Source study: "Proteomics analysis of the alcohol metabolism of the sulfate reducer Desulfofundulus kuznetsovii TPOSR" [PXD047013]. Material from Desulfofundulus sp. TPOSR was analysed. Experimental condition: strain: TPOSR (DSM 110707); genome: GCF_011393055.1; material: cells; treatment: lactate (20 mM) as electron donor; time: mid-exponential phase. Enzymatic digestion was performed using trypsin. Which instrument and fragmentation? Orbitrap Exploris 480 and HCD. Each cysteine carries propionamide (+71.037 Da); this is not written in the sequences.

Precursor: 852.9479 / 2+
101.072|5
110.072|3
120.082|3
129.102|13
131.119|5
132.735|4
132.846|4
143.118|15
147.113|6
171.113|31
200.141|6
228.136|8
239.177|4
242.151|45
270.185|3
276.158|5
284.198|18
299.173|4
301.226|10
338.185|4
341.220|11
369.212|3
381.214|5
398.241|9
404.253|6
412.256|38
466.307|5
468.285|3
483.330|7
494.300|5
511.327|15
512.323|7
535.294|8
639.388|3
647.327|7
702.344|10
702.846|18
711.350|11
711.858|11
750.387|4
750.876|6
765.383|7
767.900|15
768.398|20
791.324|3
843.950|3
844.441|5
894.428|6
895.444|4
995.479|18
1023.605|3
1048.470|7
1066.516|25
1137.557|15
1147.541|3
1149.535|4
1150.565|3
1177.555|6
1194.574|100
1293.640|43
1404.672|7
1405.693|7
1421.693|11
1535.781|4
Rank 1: AVIQVGAATETEMKEK, 0.99
PTMs: none
Elemental formula: C72H125N19O26S
Theoretical neutral mass: 1703.8764 Da
Precursor error: +2.8 ppm
Measured neutral mass: 1703.881 Da
Marked peaks:
mz,ion
101.072,imm Q
129.102,y1-H2O
143.118,a2
147.113,y1
171.113,b2
200.141,int(QV-CO)
228.136,int(QV)
242.151,int(IQ)
276.158,y2
284.198,b3
299.173,int(VGAA)
341.220,int(VIQ)
398.241,int(IQVG)
404.253,y3
412.256,b4
483.330,a5
494.300,b5-NH3
511.327,b5
535.294,y4
639.388,b7
647.327,y12++
702.344,y13-H2O++
702.846,y13-NH3++
711.350,y13++
711.858,y13++ isotope
765.383,y6
767.900,y14++
768.398,y14++ isotope
843.950,precursor-H2O++
844.441,precursor-NH3++
894.428,y7
995.479,y8
1066.516,y9
1137.557,y10
1177.555,y11-NH3
1194.574,y11
1293.640,y12
1404.672,y13-NH3
1421.693,y13